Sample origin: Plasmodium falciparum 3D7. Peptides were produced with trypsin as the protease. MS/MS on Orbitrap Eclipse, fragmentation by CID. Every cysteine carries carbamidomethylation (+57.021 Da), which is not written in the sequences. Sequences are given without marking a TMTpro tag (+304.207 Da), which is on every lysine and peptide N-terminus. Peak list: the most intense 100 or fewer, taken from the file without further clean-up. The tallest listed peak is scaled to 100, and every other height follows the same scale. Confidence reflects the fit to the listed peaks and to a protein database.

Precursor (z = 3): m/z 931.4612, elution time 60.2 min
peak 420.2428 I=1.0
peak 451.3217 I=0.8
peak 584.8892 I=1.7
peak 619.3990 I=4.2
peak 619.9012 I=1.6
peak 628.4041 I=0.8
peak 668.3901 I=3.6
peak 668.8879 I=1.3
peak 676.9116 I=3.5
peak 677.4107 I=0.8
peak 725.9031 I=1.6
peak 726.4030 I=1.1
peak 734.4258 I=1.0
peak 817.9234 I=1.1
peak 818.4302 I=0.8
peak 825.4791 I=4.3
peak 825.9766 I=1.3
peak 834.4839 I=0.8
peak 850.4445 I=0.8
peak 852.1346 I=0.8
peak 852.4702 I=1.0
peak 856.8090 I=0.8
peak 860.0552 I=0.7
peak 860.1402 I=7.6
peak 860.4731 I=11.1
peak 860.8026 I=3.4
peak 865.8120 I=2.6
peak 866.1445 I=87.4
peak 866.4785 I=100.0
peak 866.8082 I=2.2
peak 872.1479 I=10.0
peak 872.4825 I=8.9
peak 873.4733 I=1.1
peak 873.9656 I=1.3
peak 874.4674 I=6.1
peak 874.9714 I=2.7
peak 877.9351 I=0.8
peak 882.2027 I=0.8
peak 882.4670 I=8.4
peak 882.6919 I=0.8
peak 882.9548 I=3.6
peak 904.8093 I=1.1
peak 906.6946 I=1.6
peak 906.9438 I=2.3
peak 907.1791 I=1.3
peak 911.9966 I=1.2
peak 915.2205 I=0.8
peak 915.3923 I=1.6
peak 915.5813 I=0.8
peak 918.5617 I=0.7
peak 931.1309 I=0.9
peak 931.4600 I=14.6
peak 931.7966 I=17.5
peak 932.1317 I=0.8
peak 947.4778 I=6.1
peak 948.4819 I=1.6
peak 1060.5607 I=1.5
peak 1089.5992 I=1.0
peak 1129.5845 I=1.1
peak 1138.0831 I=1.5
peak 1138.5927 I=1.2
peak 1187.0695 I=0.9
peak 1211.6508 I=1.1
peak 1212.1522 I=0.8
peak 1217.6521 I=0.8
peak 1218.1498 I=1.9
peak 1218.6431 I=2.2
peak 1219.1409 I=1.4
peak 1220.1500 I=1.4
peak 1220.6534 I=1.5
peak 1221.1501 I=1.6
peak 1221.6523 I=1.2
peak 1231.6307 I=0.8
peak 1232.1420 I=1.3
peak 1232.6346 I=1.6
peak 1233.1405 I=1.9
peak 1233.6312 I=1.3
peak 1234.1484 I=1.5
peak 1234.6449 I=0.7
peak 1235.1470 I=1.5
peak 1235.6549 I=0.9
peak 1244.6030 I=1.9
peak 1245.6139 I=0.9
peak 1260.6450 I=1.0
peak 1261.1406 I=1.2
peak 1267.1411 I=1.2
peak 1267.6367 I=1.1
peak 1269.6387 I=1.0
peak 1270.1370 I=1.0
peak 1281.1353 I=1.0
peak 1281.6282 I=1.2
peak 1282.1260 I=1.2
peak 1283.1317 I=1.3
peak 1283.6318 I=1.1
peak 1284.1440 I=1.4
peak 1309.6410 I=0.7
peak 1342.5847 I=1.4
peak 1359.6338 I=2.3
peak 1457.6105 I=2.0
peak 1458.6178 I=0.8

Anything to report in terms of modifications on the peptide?
Yes. Modification(s): phosphorylation on S8 and phosphorylation on S11.

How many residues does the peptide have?
Residue count: 15.

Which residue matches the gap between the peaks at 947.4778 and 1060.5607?
It works out to 113.0829, which fits leucine or isoleucine (L/I) (residue mass 113.0841).

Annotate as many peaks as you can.
y4++	584.8892
y5++	668.3901
y6++	725.9031
y14++	1187.0695
b1	420.2428
b6	947.4778
b7	1060.5607
b9	1342.5847
b10	1457.6105
b14++	1309.6410
y5-H3PO4++	619.3990
y6-H3PO4++	676.9116
y7-H3PO4++	734.4258
y8-H3PO4++	817.9234
y9-H3PO4++	874.4674
y14-H3PO4++	1138.0831
b8-H3PO4	1129.5845
b9-H3PO4	1244.6030
b10-H3PO4	1359.6338
b14-H3PO4++	1260.6450
precursor+++	931.4600
y5-H3PO4++ iso1	619.9012
y5++ iso1	668.8879
y6-H3PO4++ iso1	677.4107
y6++ iso1	726.4030
y8-H3PO4++ iso1	818.4302
y9-H3PO4++ iso1	874.9714
precursor+++ iso1	931.7966
precursor+++ iso2	932.1317
b6 iso1	948.4819
y14-H3PO4++ iso1	1138.5927
b9-H3PO4 iso1	1245.6139
b14-H3PO4++ iso1	1261.1406
b10 iso1	1458.6178

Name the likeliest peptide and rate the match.
DNINADLS[Phospho]DDS[Phospho]KKER - 99%

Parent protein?
Uncharacterized protein (PF3D7_1327300, A0A5K1K8E0), residues 5 to 19.